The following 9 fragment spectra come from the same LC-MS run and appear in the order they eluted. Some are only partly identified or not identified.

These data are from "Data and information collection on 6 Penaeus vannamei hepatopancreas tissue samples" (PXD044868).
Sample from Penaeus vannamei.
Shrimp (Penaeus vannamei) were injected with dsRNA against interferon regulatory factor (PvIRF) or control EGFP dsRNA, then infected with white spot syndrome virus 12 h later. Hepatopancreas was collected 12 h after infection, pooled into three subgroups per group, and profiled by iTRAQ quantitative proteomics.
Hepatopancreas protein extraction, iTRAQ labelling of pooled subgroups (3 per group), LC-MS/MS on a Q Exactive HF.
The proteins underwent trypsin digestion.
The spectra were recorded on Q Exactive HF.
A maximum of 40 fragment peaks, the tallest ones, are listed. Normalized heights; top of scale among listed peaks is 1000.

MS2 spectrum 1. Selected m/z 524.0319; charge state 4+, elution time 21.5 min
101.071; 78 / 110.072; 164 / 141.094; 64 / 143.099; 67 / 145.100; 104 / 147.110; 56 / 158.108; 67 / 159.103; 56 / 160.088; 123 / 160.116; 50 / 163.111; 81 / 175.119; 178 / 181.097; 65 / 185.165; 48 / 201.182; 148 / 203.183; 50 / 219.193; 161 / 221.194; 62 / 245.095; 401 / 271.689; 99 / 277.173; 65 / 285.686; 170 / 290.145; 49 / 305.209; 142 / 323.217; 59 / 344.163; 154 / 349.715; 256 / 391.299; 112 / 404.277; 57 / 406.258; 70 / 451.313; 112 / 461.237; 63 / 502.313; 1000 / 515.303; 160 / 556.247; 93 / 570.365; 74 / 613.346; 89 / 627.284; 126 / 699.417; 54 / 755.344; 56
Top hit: K(+304.21)HQLVEADIQAHEDR (prob. 0.50) / (+304.21)-KHQLVEADIQAHEDR (prob. 0.45)
These differ only in where the modification sits.
Taxon: Penaeus vannamei
Fragment assignments (top candidate): 101.071 = immonium Q; 110.072 = immonium H; 175.119 = y1; 277.173 = b2-NH3++; 285.686 = b2++; 290.145 = y2; 349.715 = b3++; 406.258 = b4++; 556.247 = y4; 570.365 = b2; 613.346 = b8++; 627.284 = y5; 755.344 = y6

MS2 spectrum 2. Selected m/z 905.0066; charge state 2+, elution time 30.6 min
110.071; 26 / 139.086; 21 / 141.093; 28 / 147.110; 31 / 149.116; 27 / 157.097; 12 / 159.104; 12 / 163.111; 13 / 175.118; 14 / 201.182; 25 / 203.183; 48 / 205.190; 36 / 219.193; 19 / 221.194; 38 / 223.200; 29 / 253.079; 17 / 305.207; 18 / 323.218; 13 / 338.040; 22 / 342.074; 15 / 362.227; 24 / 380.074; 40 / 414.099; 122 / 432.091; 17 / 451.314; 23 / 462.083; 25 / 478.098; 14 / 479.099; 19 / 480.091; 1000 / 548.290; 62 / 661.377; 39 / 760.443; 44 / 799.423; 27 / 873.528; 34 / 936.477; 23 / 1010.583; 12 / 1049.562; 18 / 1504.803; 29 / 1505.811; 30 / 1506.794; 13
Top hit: (+304.21)-GADLVLHSC(+57.02)TK(+304.21) (prob. 0.90)
Modified residues: an iTRAQ 8-plex tag on the N-terminus, carbamidomethylation on C9 and an iTRAQ 8-plex tag on K11
Precursor error: -4.9 ppm
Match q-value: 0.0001
Taxon: Penaeus vannamei
Termini: one end was not made by the enzyme
Fragment assignments: 110.071 = immonium H; 305.207 = cleaved tag; 362.227 = b1; 451.314 = y1; 548.290 = b3; 661.377 = b4; 760.443 = b5; 799.423 = y4; 873.528 = b6; 936.477 = y5; 1010.583 = b7; 1049.562 = y6

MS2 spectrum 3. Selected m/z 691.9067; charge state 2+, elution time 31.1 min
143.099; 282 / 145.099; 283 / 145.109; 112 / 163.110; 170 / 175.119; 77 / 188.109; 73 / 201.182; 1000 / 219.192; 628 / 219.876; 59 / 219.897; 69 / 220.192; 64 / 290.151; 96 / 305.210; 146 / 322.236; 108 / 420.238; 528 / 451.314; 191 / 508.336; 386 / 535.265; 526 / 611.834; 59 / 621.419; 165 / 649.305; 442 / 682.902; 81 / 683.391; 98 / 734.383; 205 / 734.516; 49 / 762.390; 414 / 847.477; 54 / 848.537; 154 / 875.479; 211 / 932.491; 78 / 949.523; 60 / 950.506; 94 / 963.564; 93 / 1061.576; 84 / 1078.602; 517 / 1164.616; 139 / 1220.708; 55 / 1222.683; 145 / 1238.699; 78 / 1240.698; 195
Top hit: (+304.21)-DN(+0.98)NLLGK(+304.21) (prob. 0.99)
Modified residues: an iTRAQ 8-plex tag on the N-terminus, deamidation on N2 and an iTRAQ 8-plex tag on K7
Precursor error: -2.8 ppm
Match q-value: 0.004
Fragment assignments: 305.210 = cleaved tag; 420.238 = b1; 451.314 = y1; 508.336 = y2; 535.265 = b2; 621.419 = y3; 649.305 = b3; 682.902 = prec-H2O++; 683.391 = prec-NH3++; 762.390 = b4; 847.477 = a5; 848.537 = y5; 875.479 = b5; 932.491 = b6; 963.564 = y6

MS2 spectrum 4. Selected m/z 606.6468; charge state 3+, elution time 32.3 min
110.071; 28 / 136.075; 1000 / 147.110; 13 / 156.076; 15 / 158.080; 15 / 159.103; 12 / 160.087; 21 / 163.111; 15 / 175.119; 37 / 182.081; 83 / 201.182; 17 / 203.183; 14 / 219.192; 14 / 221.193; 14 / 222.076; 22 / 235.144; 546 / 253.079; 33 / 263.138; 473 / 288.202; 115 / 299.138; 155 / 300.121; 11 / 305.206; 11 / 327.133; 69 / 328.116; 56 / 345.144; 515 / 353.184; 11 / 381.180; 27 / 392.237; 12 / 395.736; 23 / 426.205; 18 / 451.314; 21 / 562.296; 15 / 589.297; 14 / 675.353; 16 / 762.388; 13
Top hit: (+304.21)-SPGEFPHQISMQR (prob. 0.45)
Fragment assignments: 110.071 = immonium H; 175.119 = y1; 392.237 = b1; 675.353 = b4; 762.388 = y6

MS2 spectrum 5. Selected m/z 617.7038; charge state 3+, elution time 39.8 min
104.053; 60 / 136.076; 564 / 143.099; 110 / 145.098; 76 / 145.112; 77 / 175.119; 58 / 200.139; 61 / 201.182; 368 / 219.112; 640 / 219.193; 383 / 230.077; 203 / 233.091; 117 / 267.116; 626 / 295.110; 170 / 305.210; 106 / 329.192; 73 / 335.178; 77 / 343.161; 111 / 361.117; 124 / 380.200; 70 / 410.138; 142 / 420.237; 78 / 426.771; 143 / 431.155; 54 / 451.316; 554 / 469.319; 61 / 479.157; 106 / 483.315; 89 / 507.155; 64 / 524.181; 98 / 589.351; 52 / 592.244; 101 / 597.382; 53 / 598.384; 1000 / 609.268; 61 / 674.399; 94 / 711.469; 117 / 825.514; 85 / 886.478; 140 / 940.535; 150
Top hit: (+304.21)-DK(+304.21)IPDFVVPGR (prob. 0.70)
Fragment assignments: 175.119 = y1; 305.210 = cleaved tag; 329.192 = y3; 420.237 = b1; 426.771 = b2++; 483.315 = b3++; 589.351 = b5++; 674.399 = y6; 886.478 = y8

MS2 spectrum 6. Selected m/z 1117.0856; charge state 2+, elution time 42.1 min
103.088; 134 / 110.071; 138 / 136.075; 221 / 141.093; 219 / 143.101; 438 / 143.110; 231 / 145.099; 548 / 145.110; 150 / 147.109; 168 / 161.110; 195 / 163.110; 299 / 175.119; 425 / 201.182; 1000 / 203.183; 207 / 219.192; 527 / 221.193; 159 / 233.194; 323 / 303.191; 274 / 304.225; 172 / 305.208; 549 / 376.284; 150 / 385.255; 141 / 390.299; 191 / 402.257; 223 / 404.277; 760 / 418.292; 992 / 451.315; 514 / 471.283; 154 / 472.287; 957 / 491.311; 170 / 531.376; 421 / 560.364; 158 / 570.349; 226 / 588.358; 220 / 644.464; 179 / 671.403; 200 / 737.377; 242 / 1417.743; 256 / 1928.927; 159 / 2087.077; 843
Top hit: (+304.21)-ILLEQENSTSPEDSPIR via the M+1 peak (prob. 0.85)
Modified residues: an iTRAQ 8-plex tag on the N-terminus
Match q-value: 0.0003
Taxon: Penaeus vannamei
Fragment assignments: 175.119 = y1; 385.255 = y3; 390.299 = a1; 418.292 = b1; 472.287 = y4; 531.376 = b2; 644.464 = b3

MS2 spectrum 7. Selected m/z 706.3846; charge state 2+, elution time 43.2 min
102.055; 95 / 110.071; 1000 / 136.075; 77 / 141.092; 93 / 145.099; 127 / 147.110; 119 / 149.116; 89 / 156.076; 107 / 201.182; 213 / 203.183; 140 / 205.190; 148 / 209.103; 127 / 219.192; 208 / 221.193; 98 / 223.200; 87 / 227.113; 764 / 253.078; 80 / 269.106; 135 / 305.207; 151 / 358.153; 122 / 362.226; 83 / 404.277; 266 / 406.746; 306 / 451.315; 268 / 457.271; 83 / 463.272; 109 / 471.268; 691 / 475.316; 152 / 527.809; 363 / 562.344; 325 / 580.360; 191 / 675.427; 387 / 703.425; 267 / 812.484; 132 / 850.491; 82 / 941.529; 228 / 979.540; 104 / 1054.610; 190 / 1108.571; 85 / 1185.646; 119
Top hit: (+304.21)-GTVIHELMHA (prob. 0.99)
Modified residues: an iTRAQ 8-plex tag on the N-terminus
Precursor error: -3.5 ppm
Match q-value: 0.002
Termini: one end was not made by the enzyme
Fragment assignments: 102.055 = immonium E; 110.071 = immonium H; 209.103 = y2-H2O; 227.113 = y2; 269.106 = MH internal; 358.153 = y3; 406.746 = b5++; 463.272 = b2; 471.268 = b6++; 527.809 = b7++; 562.344 = b3; 675.427 = b4; 812.484 = b5; 941.529 = b6; 1054.610 = b7; 1185.646 = b8

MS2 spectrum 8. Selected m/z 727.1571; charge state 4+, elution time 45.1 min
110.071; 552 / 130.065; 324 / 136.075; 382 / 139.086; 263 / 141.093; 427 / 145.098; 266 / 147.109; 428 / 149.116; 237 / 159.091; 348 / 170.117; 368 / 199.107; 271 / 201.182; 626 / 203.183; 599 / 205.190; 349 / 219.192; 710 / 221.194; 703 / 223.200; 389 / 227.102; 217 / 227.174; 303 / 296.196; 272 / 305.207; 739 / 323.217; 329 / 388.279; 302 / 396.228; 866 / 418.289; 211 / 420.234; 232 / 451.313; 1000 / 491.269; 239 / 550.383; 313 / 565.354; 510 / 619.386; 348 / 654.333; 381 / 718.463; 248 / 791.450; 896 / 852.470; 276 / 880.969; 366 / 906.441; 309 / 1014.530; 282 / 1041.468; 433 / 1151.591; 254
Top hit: K(+304.21)WVAENLGPTLLQHGYEDVK(+304.21) (prob. 0.90)
Modified residues: an iTRAQ 8-plex tag on K1 and an iTRAQ 8-plex tag on K20
Precursor error: +1.2 ppm
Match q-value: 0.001
Fragment assignments: 110.071 = immonium H; 136.075 = immonium Y; 159.091 = immonium W; 451.313 = y1; 550.383 = y2; 619.386 = b2; 718.463 = b3; 852.470 = y12++; 880.969 = y13++; 1014.530 = y6; 1151.591 = y7

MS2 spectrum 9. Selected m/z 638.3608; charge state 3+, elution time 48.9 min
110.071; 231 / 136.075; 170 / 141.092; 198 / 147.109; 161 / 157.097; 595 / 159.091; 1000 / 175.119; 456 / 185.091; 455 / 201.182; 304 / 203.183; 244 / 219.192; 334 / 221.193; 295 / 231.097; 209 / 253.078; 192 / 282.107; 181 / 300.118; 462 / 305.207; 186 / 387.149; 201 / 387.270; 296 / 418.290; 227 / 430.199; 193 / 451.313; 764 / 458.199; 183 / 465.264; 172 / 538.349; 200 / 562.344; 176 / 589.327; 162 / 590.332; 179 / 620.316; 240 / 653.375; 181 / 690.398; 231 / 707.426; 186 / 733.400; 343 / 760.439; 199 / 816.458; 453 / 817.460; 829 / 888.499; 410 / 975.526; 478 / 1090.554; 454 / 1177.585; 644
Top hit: (+304.21)-Q(+0.98)DALITALQHARDR (prob. 0.30) / (+304.21)-QDALITALQHARDR via the M+1 peak (prob. 0.10)
A deamidated peptide is hard to tell from a heavier isotope of the unmodified one.
Fragment assignments (top candidate): 110.071 = immonium H; 175.119 = y1; 620.316 = b3; 733.400 = b4